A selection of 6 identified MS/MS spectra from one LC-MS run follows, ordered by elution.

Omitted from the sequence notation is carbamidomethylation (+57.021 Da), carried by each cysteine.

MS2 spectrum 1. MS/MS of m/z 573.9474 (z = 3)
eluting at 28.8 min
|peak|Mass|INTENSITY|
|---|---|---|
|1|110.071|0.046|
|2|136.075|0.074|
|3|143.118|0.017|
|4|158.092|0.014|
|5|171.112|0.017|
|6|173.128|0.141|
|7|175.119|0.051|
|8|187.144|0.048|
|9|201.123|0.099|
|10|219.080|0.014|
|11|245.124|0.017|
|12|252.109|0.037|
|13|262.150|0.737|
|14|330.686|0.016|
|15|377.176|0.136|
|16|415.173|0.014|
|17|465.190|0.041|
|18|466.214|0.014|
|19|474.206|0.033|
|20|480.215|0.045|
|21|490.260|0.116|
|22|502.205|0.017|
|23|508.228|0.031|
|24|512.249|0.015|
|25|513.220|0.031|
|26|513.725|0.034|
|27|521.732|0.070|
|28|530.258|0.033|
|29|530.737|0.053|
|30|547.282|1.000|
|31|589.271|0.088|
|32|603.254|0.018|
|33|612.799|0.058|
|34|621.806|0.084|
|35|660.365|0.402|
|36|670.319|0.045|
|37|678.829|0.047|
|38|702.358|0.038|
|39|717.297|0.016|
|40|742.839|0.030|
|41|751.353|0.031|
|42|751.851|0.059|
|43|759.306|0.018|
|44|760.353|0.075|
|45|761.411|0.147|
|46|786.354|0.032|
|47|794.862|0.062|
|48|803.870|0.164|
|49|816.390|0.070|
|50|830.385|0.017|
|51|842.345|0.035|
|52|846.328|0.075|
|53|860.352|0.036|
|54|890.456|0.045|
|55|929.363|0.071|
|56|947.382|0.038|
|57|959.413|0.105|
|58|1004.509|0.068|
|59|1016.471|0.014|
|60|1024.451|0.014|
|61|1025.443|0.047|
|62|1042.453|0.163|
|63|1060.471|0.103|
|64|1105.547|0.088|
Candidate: LSYNHTNETLGLDSR (prob. 0.99)
Explained peaks:
110.071	Imm-H
136.075	Imm-Y
143.118	LG-CO internal
158.092	y1-NH3
171.112	LG internal
173.128	a2
175.119	y1
201.123	b2
245.124	y2-NH3
252.109	NH internal
262.150	y2
330.686	y6 2+
377.176	y3
415.173	YNH internal
480.215	b8 2+
490.260	y4
502.205	SYNH internal
521.732	b9-H2O 2+
530.258	y5-NH3
530.737	b9 2+
547.282	y5
612.799	y11-H2O 2+
621.806	y11 2+
660.365	y6
670.319	y12-NH3 2+
678.829	y12 2+
751.353	y13-H2O 2+
751.851	y13-NH3 2+
760.353	y13 2+
761.411	y7
794.862	y14-H2O 2+
803.870	y14 2+
830.385	b7
890.456	y8
959.413	b8
1004.509	y9
1042.453	b9-H2O
1060.471	b9
1105.547	y10

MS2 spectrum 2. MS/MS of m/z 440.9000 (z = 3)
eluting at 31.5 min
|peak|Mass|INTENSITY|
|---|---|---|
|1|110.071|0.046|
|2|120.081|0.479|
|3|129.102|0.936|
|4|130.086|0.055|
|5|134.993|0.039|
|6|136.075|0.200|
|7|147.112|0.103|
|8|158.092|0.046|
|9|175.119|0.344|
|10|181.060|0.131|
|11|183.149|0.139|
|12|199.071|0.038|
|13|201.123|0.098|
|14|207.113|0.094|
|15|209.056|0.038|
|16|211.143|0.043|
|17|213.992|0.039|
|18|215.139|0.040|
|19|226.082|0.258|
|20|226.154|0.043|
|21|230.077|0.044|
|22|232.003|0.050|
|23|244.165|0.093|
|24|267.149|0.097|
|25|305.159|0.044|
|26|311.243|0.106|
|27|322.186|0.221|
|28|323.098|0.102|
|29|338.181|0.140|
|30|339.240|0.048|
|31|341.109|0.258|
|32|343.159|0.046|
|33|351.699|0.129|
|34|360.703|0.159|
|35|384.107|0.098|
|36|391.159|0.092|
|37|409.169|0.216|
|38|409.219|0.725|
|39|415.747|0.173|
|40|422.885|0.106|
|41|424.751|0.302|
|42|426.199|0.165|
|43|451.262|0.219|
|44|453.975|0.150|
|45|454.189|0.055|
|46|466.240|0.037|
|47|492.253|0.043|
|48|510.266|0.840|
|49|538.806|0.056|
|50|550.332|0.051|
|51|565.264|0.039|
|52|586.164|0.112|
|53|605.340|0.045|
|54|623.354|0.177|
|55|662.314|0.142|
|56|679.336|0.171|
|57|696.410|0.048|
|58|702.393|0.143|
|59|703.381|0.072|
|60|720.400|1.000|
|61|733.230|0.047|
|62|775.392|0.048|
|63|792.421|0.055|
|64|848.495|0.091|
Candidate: ENDIKPLTSFR at M+1 (prob. 0.90)
Explained peaks:
120.081	Imm-F
158.092	y1-NH3
175.119	y1
183.149	PL-CO internal
211.143	PL internal
215.139	LT internal
226.082	b2-H2O
226.154	KP internal
230.077	ND internal
305.159	y2-NH3
322.186	y2
339.240	IKP internal
341.109	b3-H2O
343.159	NDI internal
351.699	y6-H2O 2+
360.703	y6 2+
409.219	y3
415.747	y7-H2O 2+
424.751	y7 2+
454.189	b4-H2O
492.253	y4-H2O
510.266	y4
538.806	y9 2+
605.340	y5-H2O
623.354	y5
679.336	b6-H2O
702.393	y6-H2O
703.381	y6-NH3
720.400	y6
792.421	b7-H2O
848.495	y7

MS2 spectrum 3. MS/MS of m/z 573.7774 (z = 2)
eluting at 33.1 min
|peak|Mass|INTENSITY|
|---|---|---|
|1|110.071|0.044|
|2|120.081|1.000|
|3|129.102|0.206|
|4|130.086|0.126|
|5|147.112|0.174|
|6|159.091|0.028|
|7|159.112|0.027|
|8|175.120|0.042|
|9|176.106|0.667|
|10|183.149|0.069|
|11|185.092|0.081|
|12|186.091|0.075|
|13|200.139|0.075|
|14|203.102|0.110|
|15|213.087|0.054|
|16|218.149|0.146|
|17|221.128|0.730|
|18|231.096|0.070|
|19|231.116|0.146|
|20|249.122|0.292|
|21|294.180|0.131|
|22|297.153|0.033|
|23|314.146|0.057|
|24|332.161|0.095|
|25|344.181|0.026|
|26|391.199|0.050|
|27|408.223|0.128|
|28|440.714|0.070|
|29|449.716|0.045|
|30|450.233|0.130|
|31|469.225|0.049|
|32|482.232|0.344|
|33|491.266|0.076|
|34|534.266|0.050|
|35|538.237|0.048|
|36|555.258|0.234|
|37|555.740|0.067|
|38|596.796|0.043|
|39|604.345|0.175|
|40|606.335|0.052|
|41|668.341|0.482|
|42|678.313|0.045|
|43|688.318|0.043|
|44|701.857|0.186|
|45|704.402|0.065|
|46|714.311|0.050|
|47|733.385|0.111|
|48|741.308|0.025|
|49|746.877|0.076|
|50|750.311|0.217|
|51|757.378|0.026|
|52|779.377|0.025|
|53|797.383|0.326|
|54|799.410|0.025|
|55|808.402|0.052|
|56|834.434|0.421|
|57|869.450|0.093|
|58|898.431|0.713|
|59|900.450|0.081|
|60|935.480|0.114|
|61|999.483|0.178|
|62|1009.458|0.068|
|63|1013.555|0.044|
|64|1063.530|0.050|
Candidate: FTTELM[+15.9949]NFK (prob. 0.99)
Explained peaks:
120.081	Imm-F
129.102	y1-H2O
130.086	y1-NH3
147.112	y1
185.092	TT-H2O internal
203.102	TT internal
213.087	TE-H2O internal
221.128	a2
231.096	TE internal
249.122	b2
294.180	y2
332.161	b3-H2O
344.181	TEL internal
391.199	y3-NH3
408.223	y3
440.714	y7-H2O 2+
449.716	y7 2+
538.237	y4-NH3
555.258	y4
604.345	y5-CH4SO
668.341	y5
733.385	y6-CH4SO
779.377	y6-H2O
797.383	y6
834.434	y7-CH4SO
898.431	y7
935.480	y8-CH4SO
999.483	y8

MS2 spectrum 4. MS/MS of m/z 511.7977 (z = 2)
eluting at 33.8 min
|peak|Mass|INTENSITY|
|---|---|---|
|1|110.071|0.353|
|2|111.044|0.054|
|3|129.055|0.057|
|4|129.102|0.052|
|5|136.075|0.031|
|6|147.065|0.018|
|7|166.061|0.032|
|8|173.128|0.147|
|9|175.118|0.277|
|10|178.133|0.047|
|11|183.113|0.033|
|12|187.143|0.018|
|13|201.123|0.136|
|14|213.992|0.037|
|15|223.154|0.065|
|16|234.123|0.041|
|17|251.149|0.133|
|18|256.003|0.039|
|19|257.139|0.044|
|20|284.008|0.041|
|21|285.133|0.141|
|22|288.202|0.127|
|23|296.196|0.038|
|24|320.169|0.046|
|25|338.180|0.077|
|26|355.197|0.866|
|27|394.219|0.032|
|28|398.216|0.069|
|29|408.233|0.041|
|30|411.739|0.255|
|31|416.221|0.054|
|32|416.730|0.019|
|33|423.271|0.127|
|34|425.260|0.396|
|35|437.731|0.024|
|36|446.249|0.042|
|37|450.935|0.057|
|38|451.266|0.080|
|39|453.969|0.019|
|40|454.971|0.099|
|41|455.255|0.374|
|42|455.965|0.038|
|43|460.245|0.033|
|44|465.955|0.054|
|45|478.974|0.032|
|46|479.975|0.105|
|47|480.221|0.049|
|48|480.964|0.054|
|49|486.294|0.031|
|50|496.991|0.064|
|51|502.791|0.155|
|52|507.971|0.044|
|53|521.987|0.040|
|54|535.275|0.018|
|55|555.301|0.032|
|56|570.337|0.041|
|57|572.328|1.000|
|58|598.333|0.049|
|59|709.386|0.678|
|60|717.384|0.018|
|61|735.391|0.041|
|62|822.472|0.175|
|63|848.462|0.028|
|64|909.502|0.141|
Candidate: LSLHFHLR (prob. 0.99)
Explained peaks:
110.071	Imm-H
173.128	a2
175.118	y1
183.113	b2-H2O
201.123	b2
223.154	LH-CO internal
251.149	LH internal
257.139	HF-CO internal
285.133	HF internal
288.202	y2
296.196	b3-H2O
320.169	SLH-H2O internal
338.180	SLH internal
355.197	y5 2+
398.216	LHF internal
408.233	y3-NH3
411.739	y6 2+
423.271	a4
425.260	y3
446.249	y7-H2O 2+
451.266	b4
455.255	y7 2+
502.791	precursor-H2O 2+
535.275	LHFH internal
555.301	y4-NH3
570.337	a5
572.328	y4
598.333	b5
709.386	y5
717.384	b6-H2O
735.391	b6
822.472	y6
909.502	y7

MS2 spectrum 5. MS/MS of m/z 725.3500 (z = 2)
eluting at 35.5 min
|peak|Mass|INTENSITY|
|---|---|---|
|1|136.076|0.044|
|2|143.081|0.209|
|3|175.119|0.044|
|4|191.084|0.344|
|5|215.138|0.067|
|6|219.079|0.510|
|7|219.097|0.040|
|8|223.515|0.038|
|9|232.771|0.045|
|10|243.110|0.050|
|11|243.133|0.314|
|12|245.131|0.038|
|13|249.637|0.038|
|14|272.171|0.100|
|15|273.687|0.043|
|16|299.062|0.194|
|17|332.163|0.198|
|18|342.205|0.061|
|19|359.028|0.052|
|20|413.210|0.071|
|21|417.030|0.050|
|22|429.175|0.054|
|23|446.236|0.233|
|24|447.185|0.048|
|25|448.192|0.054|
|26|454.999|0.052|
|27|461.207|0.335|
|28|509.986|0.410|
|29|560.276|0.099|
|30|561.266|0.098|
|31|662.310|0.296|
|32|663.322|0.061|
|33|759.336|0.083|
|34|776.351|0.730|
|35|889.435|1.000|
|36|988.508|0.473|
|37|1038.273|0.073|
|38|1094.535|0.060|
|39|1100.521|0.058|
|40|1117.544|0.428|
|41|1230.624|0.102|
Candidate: SMIEVLNTDSSPR at M+1 (prob. 0.90)
Explained peaks:
175.119	y1
191.084	a2
215.138	IE-CO internal
219.079	b2
243.133	IE internal
245.131	MI internal
272.171	y2
332.163	b3
446.236	y4
461.207	b4
560.276	b5
561.266	y5
662.310	y6
776.351	y7
889.435	y8
988.508	y9
1100.521	y10-NH3
1117.544	y10
1230.624	y11

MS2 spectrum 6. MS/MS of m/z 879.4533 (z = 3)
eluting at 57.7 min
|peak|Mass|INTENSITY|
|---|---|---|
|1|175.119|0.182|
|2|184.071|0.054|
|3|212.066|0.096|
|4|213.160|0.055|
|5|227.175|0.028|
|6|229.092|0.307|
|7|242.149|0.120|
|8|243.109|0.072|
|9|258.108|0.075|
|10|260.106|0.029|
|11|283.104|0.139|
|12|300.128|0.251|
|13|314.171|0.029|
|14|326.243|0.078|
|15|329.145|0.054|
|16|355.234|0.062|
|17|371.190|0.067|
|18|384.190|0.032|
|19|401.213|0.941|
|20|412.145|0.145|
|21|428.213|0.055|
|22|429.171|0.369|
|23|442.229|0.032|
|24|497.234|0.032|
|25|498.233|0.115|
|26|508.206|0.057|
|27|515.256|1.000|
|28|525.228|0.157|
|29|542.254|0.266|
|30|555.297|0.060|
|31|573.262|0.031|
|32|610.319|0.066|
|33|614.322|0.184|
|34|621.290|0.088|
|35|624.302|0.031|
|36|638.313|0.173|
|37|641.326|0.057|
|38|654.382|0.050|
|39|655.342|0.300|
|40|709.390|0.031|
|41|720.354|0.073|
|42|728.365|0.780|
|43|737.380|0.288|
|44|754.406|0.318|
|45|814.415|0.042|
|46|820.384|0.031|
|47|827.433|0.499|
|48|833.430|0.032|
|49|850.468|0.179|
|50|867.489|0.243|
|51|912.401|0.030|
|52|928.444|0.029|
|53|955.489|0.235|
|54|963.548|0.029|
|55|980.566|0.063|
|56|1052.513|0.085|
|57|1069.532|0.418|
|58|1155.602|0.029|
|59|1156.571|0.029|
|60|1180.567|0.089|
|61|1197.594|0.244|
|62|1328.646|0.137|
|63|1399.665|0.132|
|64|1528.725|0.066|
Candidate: NNAEILVILQEAMQNQVNVNPER (prob. 0.99)
Explained peaks:
175.119	y1
212.066	b2-NH3
213.160	LV internal
227.175	IL internal
229.092	b2
242.149	LQ internal
243.109	QN internal
258.108	QE internal
260.106	MQ internal
283.104	b3-NH3
300.128	b3
314.171	AEI internal
326.243	ILV internal
329.145	QEA internal
355.234	ILQ internal
371.190	LQE internal
384.190	y3-NH3
401.213	y3
412.145	b4-NH3
428.213	NAEI internal
429.171	b4
442.229	LQEA internal
498.233	y4-NH3
515.256	y4
525.228	b5-NH3
542.254	b5
614.322	y5
638.313	b6-NH3
655.342	b6
728.365	y6
737.380	b7-NH3
754.406	b7
820.384	y14-NH3 2+
827.433	y7
850.468	b8-NH3
867.489	b8
955.489	y8
963.548	b9-NH3
980.566	b9
1052.513	y9-NH3
1069.532	y9
1180.567	y10-NH3
1197.594	y10
1328.646	y11
1399.665	y12
1528.725	y13

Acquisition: The sample comes from Homo sapiens. The proteins were cleaved with trypsin. Acquired with HCD fragmentation.